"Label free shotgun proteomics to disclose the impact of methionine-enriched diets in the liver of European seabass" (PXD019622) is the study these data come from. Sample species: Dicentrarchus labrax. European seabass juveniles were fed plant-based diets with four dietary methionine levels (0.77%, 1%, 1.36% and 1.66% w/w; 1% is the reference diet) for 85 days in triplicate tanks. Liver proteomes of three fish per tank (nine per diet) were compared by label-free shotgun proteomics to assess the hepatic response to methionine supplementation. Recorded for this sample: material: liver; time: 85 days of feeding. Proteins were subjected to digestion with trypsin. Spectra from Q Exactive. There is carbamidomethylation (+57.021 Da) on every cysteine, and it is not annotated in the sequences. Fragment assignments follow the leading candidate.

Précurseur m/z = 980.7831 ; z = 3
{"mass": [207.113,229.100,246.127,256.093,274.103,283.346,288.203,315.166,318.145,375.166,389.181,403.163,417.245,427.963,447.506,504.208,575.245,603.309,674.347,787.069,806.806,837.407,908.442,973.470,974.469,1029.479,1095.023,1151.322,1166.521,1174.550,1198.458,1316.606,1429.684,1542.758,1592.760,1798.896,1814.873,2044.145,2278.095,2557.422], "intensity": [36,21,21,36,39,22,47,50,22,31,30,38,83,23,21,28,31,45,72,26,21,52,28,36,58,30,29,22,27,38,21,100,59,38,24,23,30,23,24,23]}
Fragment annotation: [(288.203, "y2 +IR"), (417.245, "y3 +E"), (603.309, "y5 +AD"), (674.347, "y6 +A"), (837.407, "y7 +Y"), (974.469, "y8 +H"), (1316.606, "y11 +NNN"), (1429.684, "y12 +I"), (1542.758, "y13 +L"), (1814.873, "y16 +GNT"), (973.470, "y17²⁺ +M"), (1174.550, "y20²⁺ +CIE"), (274.103, "b3 +ADS"), (1029.479, "y18-NH3²⁺"), (256.093, "b3-H2O"), (403.163, "b4-H2O"), (504.208, "b5-H2O"), (575.245, "b6-H2O")]
Likeliest peptide: ADSFTACIEMGNTLINNNHYAADEIR (99%)
Mods: only the fixed ones; Elemental formula: C123H190N36O44S2; Precursor error: +3.3 ppm; Explained intensity: 60%; Backbone bonds with an ion: 13 of 25; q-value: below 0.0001; Taxon: Dicentrarchus labrax; Stretches of unproven order: A1-S3, F4-A6, C7-E9, G11-T13, A22-D23, I25-R26